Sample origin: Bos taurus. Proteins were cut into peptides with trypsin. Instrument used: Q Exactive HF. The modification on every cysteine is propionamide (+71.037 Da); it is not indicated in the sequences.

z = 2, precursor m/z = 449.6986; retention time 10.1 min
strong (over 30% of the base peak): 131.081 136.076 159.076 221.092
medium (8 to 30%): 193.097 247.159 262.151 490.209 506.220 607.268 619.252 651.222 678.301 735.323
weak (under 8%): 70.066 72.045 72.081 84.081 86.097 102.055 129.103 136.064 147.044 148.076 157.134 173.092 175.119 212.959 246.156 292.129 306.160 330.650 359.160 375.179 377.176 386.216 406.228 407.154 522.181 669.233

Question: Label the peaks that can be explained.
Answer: immonium E at 102.055, immonium Y at 136.076, int. AT at 173.092, y1 at 175.119, a2 at 193.097, b2 at 221.092, y2 at 262.151, b3 at 292.129, y6-H2O++ at 330.650, y3-H2O at 359.160, y3 at 377.176, y4 at 506.220, y5 at 607.268, y6 at 678.301, y7 at 735.323

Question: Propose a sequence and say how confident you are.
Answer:
  YGATEDSR | very strong

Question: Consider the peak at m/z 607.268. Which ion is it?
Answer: m/z 607.268 is identified as y5, representing the last 5 residues (TEDSR), charge 1+.